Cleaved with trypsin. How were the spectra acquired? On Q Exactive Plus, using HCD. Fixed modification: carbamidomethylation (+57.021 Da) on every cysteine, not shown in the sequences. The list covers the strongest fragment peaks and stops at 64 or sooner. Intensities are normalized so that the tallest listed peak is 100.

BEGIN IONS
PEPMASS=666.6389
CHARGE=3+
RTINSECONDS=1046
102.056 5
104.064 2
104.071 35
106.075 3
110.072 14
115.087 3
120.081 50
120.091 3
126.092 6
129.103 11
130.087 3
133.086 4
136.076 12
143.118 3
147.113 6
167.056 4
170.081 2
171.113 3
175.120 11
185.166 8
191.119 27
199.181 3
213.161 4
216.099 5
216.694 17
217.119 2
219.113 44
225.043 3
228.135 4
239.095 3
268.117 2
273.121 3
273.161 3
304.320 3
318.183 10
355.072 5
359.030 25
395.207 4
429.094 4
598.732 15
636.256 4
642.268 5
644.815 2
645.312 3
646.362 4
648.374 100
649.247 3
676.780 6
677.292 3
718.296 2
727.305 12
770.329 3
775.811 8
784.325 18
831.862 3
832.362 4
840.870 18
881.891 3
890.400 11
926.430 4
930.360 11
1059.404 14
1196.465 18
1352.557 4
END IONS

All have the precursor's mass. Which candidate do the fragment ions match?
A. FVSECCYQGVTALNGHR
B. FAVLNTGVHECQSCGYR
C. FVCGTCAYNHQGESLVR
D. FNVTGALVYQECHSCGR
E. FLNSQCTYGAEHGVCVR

Which one? B, FAVLNTGVHECQSCGYR.

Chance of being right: 99%
Fragment annotation:
| m/z | ion |
|---|---|
| 175.12 | y1 |
| 395.21 | y3 |
| 642.27 | y5 |
| 770.33 | y6 |
| 930.36 | y7 |
| 1059.40 | y8 |
| 1196.47 | y9 |
| 598.73 | y9^2+ |
| 1352.56 | y11 |
| 676.78 | y11^2+ |
| 727.31 | y12^2+ |
| 784.33 | y13^2+ |
| 840.87 | y14^2+ |
| 890.40 | y15^2+ |
| 219.11 | b2 |
| 318.18 | b3 |
| 646.36 | b6 |
| 718.30 | y12-18^2+ |
| 775.81 | y13-17^2+ |
| 831.86 | y14-18^2+ |
| 832.36 | y14-17^2+ |
| 881.89 | y15-17^2+ |
| 191.12 | a2 |
| 143.12 | AV-28 internal |
| 171.11 | AV internal |
| 185.17 | VL-28 internal |
| 213.16 | VL internal |
| 216.10 | NT internal |
| 228.14 | LN internal |
| 273.12 | NTG internal |
| 102.06 | imm. E |
| 110.07 | imm. H |
| 120.08 | imm. F |
| 136.08 | imm. Y |
| 677.29 | y11^2+ M+1 |